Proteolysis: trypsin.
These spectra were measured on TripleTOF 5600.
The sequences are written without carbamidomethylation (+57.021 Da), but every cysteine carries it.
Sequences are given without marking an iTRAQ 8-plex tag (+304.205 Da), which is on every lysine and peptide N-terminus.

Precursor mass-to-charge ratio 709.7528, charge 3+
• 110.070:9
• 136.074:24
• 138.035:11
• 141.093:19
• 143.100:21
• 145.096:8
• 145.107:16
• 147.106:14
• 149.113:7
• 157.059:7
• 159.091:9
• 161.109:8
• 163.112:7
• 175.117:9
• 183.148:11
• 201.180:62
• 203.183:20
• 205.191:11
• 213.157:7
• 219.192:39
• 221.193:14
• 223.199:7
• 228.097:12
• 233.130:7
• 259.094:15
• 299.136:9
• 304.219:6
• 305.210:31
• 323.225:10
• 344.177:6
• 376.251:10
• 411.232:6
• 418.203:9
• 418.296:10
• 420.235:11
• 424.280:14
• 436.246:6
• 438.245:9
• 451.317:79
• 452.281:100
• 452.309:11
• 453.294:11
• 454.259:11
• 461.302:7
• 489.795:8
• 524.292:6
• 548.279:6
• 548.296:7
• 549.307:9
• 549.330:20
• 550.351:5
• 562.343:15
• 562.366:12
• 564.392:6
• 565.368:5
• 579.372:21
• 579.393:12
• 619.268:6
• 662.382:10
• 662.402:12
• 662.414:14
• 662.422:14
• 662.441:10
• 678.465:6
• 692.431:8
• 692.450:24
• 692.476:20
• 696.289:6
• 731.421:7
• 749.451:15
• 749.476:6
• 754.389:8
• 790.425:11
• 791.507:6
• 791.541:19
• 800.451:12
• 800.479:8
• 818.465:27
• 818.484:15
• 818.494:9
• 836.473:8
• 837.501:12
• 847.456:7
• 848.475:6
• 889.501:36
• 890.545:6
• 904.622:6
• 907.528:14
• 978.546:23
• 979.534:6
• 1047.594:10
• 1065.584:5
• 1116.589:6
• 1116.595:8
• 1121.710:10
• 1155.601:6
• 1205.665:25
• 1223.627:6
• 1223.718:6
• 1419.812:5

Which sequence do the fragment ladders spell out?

The neutral mass calculated from the precursor m/z 709.7528 and charge 3+ is 2126.237 Da.

y-ion series, C-terminus onward, starting at 19.018 (water plus a proton):
y1 451.317: +432.299 = K(+304.21)
y2 579.372: +128.055 = Q
y3 692.450: +113.078 = L/I
y5 904.622: +212.172 = maybe L/I + V; order not shown
Gap between the last y ion and the whole peptide (MH+): 1222.62 = an unassigned stretch

Starting from a proton (1.007), the b series reads from the N-terminus:
b1 452.281: +451.274 = F with the terminal +304.21
b2 549.330: +97.049 = P
b3 662.414: +113.084 = L/I
b4 749.451: +87.037 = S
b5 836.473: +87.022 = S
b6 907.528: +71.055 = A
b7 978.546: +71.018 = A
b8 1065.584: +87.038 = S

Joining the ladders at b 1065.584 and y 904.622: 158.05 = an unassigned stretch

The steps fix FPLSSAAS<158.05><212.172>LQK, where a mass stands for residues that they leave open. L stands for leucine or isoleucine, which have the same mass.

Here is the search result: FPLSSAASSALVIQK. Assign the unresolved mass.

- SA: calculated 158.069, observed 158.05
- LV: calculated 212.152, observed 212.172
Whole peptide: calculated 2126.256 Da, measured 2126.237.

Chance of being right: 0.99
Fragment matches: 305.210: whole tag, 424.280: a1, 451.317: y1, 452.281: b1, 549.330: b2, 562.343: y2-NH3, 579.372: y2, 662.414: b3, 692.450: y3, 749.451: b4, 791.541: y4, 818.465: b5-H2O, 836.473: b5, 889.501: b6-H2O, 904.622: y5, 907.528: b6, 978.546: b7, 1047.594: b8-H2O, 1065.584: b8, 1205.665: b10-H2O